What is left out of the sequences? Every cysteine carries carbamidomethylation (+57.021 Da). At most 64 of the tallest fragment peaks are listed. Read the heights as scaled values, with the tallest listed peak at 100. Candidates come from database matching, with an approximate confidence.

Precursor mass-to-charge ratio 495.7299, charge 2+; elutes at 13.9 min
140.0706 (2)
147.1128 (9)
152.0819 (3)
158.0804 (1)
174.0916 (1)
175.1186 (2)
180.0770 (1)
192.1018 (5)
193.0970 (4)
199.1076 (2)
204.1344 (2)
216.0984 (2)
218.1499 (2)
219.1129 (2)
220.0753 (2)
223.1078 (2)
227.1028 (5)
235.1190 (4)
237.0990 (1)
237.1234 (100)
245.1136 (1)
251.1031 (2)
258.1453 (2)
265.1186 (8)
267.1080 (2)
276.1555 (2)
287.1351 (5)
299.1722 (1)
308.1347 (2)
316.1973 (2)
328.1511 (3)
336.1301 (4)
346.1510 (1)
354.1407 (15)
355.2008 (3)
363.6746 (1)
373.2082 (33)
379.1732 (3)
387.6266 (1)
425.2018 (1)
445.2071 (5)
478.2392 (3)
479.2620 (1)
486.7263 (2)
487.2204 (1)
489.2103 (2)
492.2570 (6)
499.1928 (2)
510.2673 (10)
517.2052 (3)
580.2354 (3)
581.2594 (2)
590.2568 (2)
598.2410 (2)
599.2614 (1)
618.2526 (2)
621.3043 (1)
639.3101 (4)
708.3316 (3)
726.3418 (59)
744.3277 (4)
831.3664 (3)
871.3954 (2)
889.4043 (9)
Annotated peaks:
147.1128 → y1 +K
276.1555 → y2 +E
373.2082 → y3 +P
510.2673 → y4 +H
639.3101 → y5 +E
726.3418 → y6 +S
363.6746 → y6++
889.4043 → y7 +Y
445.2071 → y7++
265.1186 → b2 +TY
618.2526 → b5 +SEH
258.1453 → y2-H2O
355.2008 → y3-H2O
492.2570 → y4-H2O
621.3043 → y5-H2O
708.3316 → y6-H2O
871.3954 → y7-H2O
237.1234 → a2
590.2568 → a5
486.7263 → prec-H2O++
487.2204 → prec-NH3++
199.1076 → int. PE-CO
223.1078 → int. YS-CO
227.1028 → int. PE
235.1190 → int. HP
251.1031 → int. YS
267.1080 → int. EH
336.1301 → int. SEH-H2O
354.1407 → int. SEH
517.2052 → int. YSEH
Matches: {"TYSEHPEK": "99%"}
PTMs: none
Intensity explained: 80%
Source protein: Ceruloplasmin (Cp, Q61147)
Residues: 932-939
Taxon: Mus musculus

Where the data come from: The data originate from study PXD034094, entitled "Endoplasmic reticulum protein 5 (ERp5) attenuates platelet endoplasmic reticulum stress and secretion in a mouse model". Sample organism: Mus musculus. Sample details: genotype: wild type; material: platelet releasate; treatment: thrombin 0.5 U/ml; time: 5 min; sex: male. Enzymatic digestion was performed using trypsin. The instrument was Q Exactive HF, and the fragmentation method was HCD.